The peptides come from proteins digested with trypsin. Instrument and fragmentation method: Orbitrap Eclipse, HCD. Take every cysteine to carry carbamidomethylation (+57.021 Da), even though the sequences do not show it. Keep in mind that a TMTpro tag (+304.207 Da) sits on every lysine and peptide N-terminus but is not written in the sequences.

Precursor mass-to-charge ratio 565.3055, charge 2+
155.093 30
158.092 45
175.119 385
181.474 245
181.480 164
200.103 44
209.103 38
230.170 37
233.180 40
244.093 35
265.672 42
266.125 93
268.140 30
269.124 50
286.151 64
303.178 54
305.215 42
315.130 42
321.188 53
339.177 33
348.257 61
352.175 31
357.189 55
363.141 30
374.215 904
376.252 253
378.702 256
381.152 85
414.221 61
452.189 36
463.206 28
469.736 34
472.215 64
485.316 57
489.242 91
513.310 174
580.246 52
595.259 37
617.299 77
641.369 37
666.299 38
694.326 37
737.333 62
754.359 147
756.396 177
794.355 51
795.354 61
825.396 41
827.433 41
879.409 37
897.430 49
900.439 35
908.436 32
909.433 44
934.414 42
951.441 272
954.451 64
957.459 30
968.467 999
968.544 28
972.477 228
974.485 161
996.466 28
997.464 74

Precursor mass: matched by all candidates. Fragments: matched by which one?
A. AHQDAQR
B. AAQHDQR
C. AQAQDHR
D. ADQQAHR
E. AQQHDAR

Final answer: A, AHQDAQR.

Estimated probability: 0.99
Fragment annotation:
  158.092 y1-NH3
  175.119 y1
  200.103 internal AQ
  244.093 internal QD
  266.125 internal HQ
  286.151 y2-NH3
  303.178 y2
  305.215 cleaved tag
  315.130 internal QDA
  348.257 a1
  357.189 y3-NH3
  374.215 y3
  376.252 b1
  378.702 b4++
  381.152 internal HQD
  414.221 b5++
  452.189 internal HQDA
  469.736 b6-NH3++
  472.215 y4-NH3
  485.316 a2
  489.242 y4
  513.310 b2
  617.299 y5
  641.369 b3
  737.333 y6-NH3
  754.359 y6
  756.396 b4
  827.433 b5